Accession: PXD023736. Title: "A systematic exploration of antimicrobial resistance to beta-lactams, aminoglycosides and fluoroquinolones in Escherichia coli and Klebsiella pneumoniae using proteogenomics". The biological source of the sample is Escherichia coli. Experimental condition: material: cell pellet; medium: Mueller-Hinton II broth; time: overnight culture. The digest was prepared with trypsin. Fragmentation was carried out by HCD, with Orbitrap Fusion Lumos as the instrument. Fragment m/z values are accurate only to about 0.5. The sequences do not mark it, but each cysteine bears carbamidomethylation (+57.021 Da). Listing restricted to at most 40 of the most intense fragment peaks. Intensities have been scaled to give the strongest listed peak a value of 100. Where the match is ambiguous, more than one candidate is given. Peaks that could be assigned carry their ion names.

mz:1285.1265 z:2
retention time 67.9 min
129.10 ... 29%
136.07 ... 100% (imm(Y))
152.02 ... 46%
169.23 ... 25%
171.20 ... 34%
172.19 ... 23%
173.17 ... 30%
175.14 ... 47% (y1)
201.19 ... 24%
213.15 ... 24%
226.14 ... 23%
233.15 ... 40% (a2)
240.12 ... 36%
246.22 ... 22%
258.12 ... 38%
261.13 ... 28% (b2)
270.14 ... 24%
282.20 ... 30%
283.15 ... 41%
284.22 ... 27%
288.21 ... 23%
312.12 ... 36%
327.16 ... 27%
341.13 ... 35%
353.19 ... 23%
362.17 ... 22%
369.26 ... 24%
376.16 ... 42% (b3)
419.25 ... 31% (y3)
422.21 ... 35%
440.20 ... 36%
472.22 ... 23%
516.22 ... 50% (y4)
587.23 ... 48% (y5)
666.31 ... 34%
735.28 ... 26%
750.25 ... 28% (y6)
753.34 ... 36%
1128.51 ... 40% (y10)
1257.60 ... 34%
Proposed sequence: M(ox)IDYTAAGFTLLQGAHLYAPEDR - probable, 90%
Modified residues: oxidation on M1; Chemical formula: C115H173N29O36S; Calculated monoisotopic mass: 2568.2319 Da; Precursor mass error: +2.6 ppm; Explained intensity: 34%; Source protein: Isoaspartyl dipeptidase (iadA, P39377); Taxon: Escherichia coli; Measured neutral mass: 2568.238 Da